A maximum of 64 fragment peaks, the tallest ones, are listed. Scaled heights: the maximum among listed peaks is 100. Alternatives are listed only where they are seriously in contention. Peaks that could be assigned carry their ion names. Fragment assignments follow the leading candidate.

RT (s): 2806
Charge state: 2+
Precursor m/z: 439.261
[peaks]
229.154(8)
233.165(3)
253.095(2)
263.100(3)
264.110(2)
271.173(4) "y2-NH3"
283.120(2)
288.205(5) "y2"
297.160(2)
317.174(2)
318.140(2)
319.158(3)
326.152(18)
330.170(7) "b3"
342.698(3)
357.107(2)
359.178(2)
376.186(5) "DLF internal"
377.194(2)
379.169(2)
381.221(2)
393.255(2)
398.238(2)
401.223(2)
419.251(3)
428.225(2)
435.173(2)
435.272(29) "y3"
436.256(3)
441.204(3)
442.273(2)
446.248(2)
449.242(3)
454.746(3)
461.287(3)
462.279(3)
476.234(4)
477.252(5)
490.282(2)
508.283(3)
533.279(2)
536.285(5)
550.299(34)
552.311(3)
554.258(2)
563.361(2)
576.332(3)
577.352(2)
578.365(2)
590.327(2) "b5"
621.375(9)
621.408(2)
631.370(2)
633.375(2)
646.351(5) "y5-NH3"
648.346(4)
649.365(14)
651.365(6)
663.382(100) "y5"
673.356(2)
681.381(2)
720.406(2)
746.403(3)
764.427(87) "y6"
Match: LTDLFLR
Probability correct: 0.85
Close rivals: none
Monoisotopic mass: 876.5069 Da; Intensity explained: 53%; Bonds covered: 5 of 6; Taxon: Phocaeicola dorei

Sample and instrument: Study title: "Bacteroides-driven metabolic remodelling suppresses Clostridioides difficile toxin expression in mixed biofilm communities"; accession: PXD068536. Organism(s): Phocaeicola dorei CL02T00C15. The sample: strain: CL02T00C15; medium: SAB+ broth. Proteins were cut into peptides with trypsin. Acquired on timsTOF Pro.